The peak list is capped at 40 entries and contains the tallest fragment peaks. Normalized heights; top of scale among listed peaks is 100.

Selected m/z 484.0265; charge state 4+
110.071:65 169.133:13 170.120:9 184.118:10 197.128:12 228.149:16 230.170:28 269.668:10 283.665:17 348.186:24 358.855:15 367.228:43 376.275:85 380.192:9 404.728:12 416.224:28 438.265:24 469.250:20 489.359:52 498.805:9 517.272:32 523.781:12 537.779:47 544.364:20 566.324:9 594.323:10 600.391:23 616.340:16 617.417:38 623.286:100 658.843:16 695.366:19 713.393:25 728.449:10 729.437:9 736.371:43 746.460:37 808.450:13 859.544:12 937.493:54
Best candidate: [TMT6plex]-HAQELEHLEQLK[TMT6plex] [0.99]
Mods: a TMT 6/10/11-plex tag on the N-terminus and a TMT 6/10/11-plex tag on K12; Mass error: -3.4 ppm; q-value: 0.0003; Protein: Uncharacterized protein (CTHT_0043130, G0SAQ6); Protein positions: 865-876; Measured neutral mass: 1932.077 Da; Residues whose order the peaks leave open: none
Labelled peaks: imm(H) 110.071; b1++ 184.118; whole tag 230.170; b3++ 283.665; b4++ 348.186; b7+++ 358.855; b1 367.228; y1 376.275; LEH internal 380.192; b5++ 404.728; b2 438.265; b6++ 469.250; y2 489.359; y6++ 498.805; b7++ 537.779; b3 566.324; b8++ 594.323; y3-NH3 600.391; y3 617.417; b9++ 658.843; b4 695.366; y4-H2O 728.449; y4-NH3 729.437; y4 746.460; b5 808.450; y5 859.544; b6 937.493

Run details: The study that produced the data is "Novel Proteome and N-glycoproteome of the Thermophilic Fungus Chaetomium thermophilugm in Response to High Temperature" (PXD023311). The sample material stems from Thermochaetoides thermophila. Sample conditions: strain: CGMCC 3.17990; material: mycelium; medium: CCM medium; time: 3 days growth; temperature: 30, 50 and 55 °C mixed in one TMT set; fraction: 11. Proteolytic enzyme: trypsin. The instrument was Q Exactive Plus, and the fragmentation method was HCD.